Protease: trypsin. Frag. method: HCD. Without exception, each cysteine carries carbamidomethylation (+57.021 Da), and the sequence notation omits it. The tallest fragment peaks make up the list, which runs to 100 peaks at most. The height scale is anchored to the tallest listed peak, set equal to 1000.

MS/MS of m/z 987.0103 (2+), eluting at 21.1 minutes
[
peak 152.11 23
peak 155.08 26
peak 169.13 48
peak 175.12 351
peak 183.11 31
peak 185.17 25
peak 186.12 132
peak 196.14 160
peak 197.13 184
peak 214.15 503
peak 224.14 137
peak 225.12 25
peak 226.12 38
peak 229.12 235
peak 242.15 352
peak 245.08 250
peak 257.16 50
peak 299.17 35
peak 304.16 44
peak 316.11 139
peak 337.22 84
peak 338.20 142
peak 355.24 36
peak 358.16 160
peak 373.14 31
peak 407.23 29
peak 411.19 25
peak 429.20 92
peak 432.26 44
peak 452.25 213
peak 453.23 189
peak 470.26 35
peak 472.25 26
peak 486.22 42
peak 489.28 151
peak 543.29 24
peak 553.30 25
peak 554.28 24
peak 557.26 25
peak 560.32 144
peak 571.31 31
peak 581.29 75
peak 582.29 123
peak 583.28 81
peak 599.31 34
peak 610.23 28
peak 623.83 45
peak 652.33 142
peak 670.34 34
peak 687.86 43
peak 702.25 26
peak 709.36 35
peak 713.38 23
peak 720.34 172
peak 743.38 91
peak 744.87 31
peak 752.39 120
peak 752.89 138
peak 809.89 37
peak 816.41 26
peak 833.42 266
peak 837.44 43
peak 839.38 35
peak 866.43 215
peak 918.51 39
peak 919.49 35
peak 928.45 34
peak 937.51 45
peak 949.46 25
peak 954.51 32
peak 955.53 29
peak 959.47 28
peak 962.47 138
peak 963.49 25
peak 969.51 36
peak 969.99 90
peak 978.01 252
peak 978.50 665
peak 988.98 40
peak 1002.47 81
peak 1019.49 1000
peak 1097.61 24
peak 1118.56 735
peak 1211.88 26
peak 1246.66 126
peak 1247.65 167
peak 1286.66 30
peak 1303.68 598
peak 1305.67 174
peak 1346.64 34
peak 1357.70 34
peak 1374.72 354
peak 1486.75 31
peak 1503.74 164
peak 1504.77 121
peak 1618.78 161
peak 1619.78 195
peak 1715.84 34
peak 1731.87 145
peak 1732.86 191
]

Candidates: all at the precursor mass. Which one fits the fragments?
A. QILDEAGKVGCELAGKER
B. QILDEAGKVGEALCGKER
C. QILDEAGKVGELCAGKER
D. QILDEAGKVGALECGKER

Answer: C
Matched fragment ions of the b and y series: 26 for A, 26 for B, 28 for C and 25 for D.

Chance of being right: 99%
Ions assigned: 175.12 y1 | 186.12 GK internal | 214.15 a2 | 224.14 b2-H2O | 225.12 b2-NH3 | 229.12 LD internal | 242.15 b2 | 245.08 DE internal | 257.16 AGK internal | 304.16 y2 | 316.11 DEA internal | 337.22 b3-H2O | 338.20 b3-NH3 | 355.24 b3 | 358.16 LDE internal | 373.14 DEAG internal | 429.20 LDEA internal | 432.26 y3 | 452.25 b4-H2O | 453.23 b4-NH3 | 470.26 b4 | 472.25 y4-NH3 | 489.28 y4 | 543.29 y5-NH3 | 560.32 y5 | 571.31 a5 | 581.29 b5-H2O | 582.29 b5-NH3 | 599.31 b5 | 623.83 y11++ | 652.33 y12++ | 670.34 b6 | 687.86 y13++ | 709.36 b7-H2O | 720.34 y6 | 743.38 y14-H2O++ | 752.39 y14++ | 752.89 y14++ M+1 | 809.89 y15++ | 816.41 y7-NH3 | 833.42 y7 | 837.44 b8-H2O | 866.43 y16++ | 937.51 b9-NH3 | 954.51 b9 | 962.47 y8 | 978.01 parent-H2O++ | 978.50 parent-NH3++ | 1002.47 y9-NH3 | 1019.49 y9 | 1118.56 y10 | 1246.66 y11 | 1247.65 y11 M+1 | 1286.66 y12-NH3 | 1303.68 y12 | 1357.70 y13-NH3 | 1374.72 y13 | 1486.75 y14-NH3 | 1503.74 y14 | 1618.78 y15 | 1619.78 y15 M+1 | 1731.87 y16 | 1732.86 y16 M+1